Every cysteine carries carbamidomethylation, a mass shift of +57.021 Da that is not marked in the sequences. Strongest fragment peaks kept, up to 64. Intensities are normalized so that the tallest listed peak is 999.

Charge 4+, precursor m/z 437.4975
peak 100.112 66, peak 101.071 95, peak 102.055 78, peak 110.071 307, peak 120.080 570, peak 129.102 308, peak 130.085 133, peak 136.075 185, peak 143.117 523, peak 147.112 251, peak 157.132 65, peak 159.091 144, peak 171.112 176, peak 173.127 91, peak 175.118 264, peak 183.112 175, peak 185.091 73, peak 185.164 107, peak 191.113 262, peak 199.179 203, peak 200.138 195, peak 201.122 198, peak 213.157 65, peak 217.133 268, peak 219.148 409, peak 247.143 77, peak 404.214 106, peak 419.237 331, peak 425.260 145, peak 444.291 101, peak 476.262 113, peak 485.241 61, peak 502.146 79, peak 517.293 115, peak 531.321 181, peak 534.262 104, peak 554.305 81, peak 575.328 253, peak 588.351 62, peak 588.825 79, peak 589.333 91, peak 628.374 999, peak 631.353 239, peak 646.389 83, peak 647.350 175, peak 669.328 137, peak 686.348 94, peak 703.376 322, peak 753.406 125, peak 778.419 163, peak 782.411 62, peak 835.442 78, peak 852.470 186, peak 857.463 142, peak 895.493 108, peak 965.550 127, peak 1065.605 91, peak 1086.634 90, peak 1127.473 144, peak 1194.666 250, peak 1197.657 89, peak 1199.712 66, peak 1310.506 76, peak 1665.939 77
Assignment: KM[Oxidation]NLHLVLIDELHR
Posterior probability: 99%
Molecular formula: C77H131N23O21S
Calculated monoisotopic mass: 1745.9611 Da
Cleavages seen: 7 of 13
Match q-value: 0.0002
Measured neutral mass: 1745.961 Da
Residues whose order the peaks leave open: K1-L6, L12-H13
Fragment annotation:
102.055 immonium E
110.071 immonium H
175.118 y1
425.260 y3
554.305 y4
588.825 b10-NH3++
669.328 y5
753.406 b6
778.419 b13-NH3++
782.411 y6
835.442 b7-NH3
852.470 b7
895.493 y7
965.550 b8

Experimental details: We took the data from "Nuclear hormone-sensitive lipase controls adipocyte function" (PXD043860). The sample derives from Homo sapiens. Protease for the digest: trypsin. Acquisition was done on Q Exactive. Fragment m/z values are singly charged equivalents where a charge could be assigned, and as recorded otherwise.